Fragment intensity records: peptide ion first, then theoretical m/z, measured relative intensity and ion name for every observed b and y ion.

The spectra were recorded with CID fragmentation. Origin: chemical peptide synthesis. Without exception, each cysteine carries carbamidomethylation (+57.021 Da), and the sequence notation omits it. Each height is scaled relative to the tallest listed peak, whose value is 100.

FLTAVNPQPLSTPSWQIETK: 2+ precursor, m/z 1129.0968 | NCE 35
362.207 1 b3
377.203 2 y3
433.245 1 b4
490.287 3 y4
532.313 5 b5
618.346 6 y5
645.340 1 y11^2
646.356 10 b6
693.867 2 y12^2
743.409 1 b7
757.896 2 y13^2
804.425 4 y6
806.422 11 y14^2
863.444 16 y15^2
871.467 13 b8
891.457 1 y7
912.978 2 y16^2
948.497 4 y17^2
968.520 1 b9
988.510 51 y8
999.021 7 y18^2
1055.563 1 y19^2
1081.604 8 b10
1089.557 21 y9
1168.636 4 b11
1176.589 21 y10
1269.684 13 b12
1289.674 2 y11
1366.737 1 b13
1386.726 82 y12
1453.769 2 b14
1514.785 4 y13
1611.838 100 y14
1639.848 4 b15
1725.881 39 y15
1767.906 3 b16
1824.949 3 y16
1880.990 4 b17
1895.986 1 y17
1997.034 1 y18

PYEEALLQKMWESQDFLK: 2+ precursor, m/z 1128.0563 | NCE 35
390.166 18 b3
407.265 19 y3
519.209 23 b4
522.292 9 y4
590.246 26 b5
592.276 2 y9^2
650.351 6 y5
656.324 1 y10^2
695.347 2 b11^2
703.330 56 b6
720.353 5 y11^2
737.383 60 y6
759.869 2 b12^2
776.895 2 y12^2
803.385 2 b13^2
816.414 43 b7
833.437 9 y13^2
866.425 34 y7
867.414 17 b14^2
868.956 11 y14^2
924.927 20 b15^2
933.477 19 y15^2
944.472 40 b8
997.998 15 y16^2
998.461 22 b16^2
1052.505 89 y8
1055.004 14 b17^2
1072.567 27 b9
1079.530 16 y17^2
1183.545 100 y9
1203.608 40 b10
1311.640 83 y10
1389.687 34 b11
1439.699 63 y11
1518.730 51 b12
1552.783 61 y12
1605.762 8 b13
1665.867 24 y13
1733.820 8 b14
1736.904 16 y14
1848.847 35 b15
1865.947 3 y15
1994.989 2 y16
1995.916 8 b16

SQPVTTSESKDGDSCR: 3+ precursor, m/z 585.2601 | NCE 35
175.119 1 y1
216.098 11 b2
269.108 1 y4^2
297.619 1 y5^2
313.151 1 b3
335.150 1 y2
355.132 1 y6^2
412.219 1 b4
419.180 1 y7^2
422.182 1 y3
462.696 1 y8^2
513.267 1 b5
523.262 1 b10^2
527.217 1 y9^2
537.209 1 y4
570.733 1 y10^2
594.230 1 y5
614.314 1 b6
621.257 1 y11^2
666.799 1 b13^2
671.781 2 y12^2
701.346 1 b7
709.257 1 y6
710.315 1 b14^2
721.315 1 y13^2
769.841 100 y14^2
790.331 1 b15^2
830.389 1 b8
833.870 1 y15^2
837.352 1 y7
917.421 1 b9
924.384 1 y8
1045.516 1 b10
1053.427 1 y9
1140.459 1 y10
1342.554 1 y12

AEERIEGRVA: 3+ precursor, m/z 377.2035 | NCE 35
173.116 16 y3^2
189.123 1 y2
201.087 20 b2
243.619 1 b4^2
266.148 1 y5^2
300.161 3 b5^2
322.690 1 y6^2
330.130 1 b3
364.682 6 b6^2
393.193 1 b7^2
400.741 6 y7^2
402.246 6 y4
465.262 100 y8^2
471.244 1 b8^2
486.231 2 b4
520.778 5 b9^2
529.783 17 y9^2
531.289 4 y5
599.315 4 b5
644.373 1 y6

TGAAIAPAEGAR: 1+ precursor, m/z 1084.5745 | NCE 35
303.178 23 y3
414.235 8 b5
432.220 11 y4
485.272 13 b6
503.257 4 y5
582.325 8 b7
600.310 100 y6
653.362 12 b8
671.347 67 y7
782.404 15 b9
784.431 33 y8
839.426 11 b10
855.468 34 y9
910.463 16 b11
926.505 59 y10
983.527 33 y11